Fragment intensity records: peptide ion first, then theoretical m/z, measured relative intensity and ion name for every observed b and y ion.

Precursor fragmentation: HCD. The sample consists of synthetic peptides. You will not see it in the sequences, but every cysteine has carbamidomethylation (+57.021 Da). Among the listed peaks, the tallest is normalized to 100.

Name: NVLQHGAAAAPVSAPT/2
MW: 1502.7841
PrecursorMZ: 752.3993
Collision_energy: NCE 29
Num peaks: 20
214.119 2 b2
217.118 100 y2
288.155 5 y3
327.203 2 b3
375.187 1 y4
431.730 3 b9^2
467.249 5 b10^2
515.775 5 b11^2
565.309 1 b12^2
571.309 5 y6
592.320 3 b5
608.825 1 b13^2
649.342 2 b6
720.379 5 b7
791.416 5 b8
862.453 10 b9
933.490 29 b10
1129.611 4 b12
1216.643 2 b13
1287.680 10 b14

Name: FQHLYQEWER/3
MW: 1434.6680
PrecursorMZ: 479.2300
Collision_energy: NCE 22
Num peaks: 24
175.119 20 y1
245.624 15 y3^2
263.642 2 b4^2
276.134 6 b2
304.162 33 y2
310.145 4 y4^2
345.174 17 b5^2
374.175 15 y5^2
409.203 41 b6^2
413.193 21 b3
455.706 11 y6^2
473.725 29 b7^2
490.241 100 y3
512.248 2 y7^2
526.277 22 b4
566.764 3 b8^2
580.778 12 y8^2
619.283 80 y4
644.807 6 y9^2
689.341 21 b5
747.342 22 y5
817.399 9 b6
910.405 2 y6
946.442 8 b7

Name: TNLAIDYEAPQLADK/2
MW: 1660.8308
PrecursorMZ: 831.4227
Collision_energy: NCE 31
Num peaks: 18
147.113 6 y1
216.098 100 b2
262.140 8 y2
329.182 67 b3
333.177 11 y3
400.219 34 b4
446.261 13 y4
513.303 5 b5
574.320 3 y5
628.330 2 b6
671.372 72 y6
742.409 29 y7
871.452 14 y8
1034.515 15 y9
1149.542 31 y10
1262.626 18 y11
1333.663 11 y12
1446.747 3 y13

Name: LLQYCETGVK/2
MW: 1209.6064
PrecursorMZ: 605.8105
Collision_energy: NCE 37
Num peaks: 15
147.113 44 y1
227.175 45 b2
246.181 13 y2
303.203 47 y3
347.165 7 y6^2
355.234 15 b3
404.250 86 y4
428.697 2 y7^2
518.297 1 b4
533.293 42 y5
549.268 1 y9^2
693.324 80 y6
856.387 100 y7
984.445 43 y8
1097.530 11 y9

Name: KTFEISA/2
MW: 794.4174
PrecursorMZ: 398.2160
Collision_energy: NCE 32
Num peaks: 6
177.087 100 y2
230.150 8 b2
377.218 7 b3
506.261 50 b4
619.345 26 b5
706.377 4 b6

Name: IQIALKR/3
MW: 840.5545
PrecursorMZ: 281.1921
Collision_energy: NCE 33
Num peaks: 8
175.119 93 y1
208.653 7 y3^2
242.150 10 b2
244.171 6 y4^2
303.214 31 y2
416.298 43 y3
487.335 100 y4
600.419 8 y5

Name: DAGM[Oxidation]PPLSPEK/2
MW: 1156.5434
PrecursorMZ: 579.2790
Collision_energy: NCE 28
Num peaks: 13
147.113 2 y1
187.071 4 b2
244.093 32 b3
373.208 6 y3
384.219 12 y7^2
391.128 21 b4
457.736 4 y8^2
460.240 4 y4
670.377 7 y6
767.430 100 y7
785.350 2 b8
914.465 2 y8
971.487 4 y9

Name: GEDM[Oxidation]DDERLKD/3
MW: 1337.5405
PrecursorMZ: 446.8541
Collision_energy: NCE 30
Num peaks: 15
134.045 16 y1
187.071 63 b2
262.140 16 y2
266.166 5 y4^2
302.098 12 b3
330.687 79 y5^2
375.224 7 y3
388.201 15 y6^2
445.714 39 y7^2
519.232 48 y8^2
531.325 7 y4
576.745 100 y9^2
660.367 23 y5
775.394 16 y6
890.421 45 y7

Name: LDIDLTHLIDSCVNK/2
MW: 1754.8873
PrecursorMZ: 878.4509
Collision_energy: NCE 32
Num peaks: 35
147.113 31 y1
229.118 67 b2
261.156 100 y2
342.202 20 b3
360.224 23 y3
457.229 78 b4
520.255 17 y4
543.274 30 y9^2
570.313 12 b5
575.311 3 b10^2
593.798 15 y10^2
607.287 76 y5
618.827 3 b11^2
650.340 17 y11^2
671.361 17 b6
698.842 2 b12^2
707.853 26 y12^2
722.314 60 y6
764.395 53 y13^2
808.420 61 b7
821.909 21 y14^2
835.398 83 y7
921.504 81 b8
948.482 75 y8
1034.588 44 b9
1085.541 90 y9
1149.615 43 b10
1186.589 73 y10
1236.647 15 b11
1299.673 17 y11
1396.678 22 b12
1414.699 22 y12
1495.746 16 b13
1527.784 3 y13
1609.789 13 b14

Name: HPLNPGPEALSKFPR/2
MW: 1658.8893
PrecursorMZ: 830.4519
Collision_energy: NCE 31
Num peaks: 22
175.119 11 y1
235.119 100 b2
272.172 8 y2
348.203 12 b3
419.240 6 y3
462.246 19 b4
522.795 3 y9^2
547.335 3 y4
551.306 4 y10^2
599.833 33 y11^2
616.320 3 b6
634.367 3 y5
656.854 13 y12^2
713.396 8 y13^2
761.922 34 y14^2
818.488 12 y7
1044.584 10 y9
1101.605 12 y10
1198.658 79 y11
1312.701 45 y12
1425.785 51 y13
1522.838 7 y14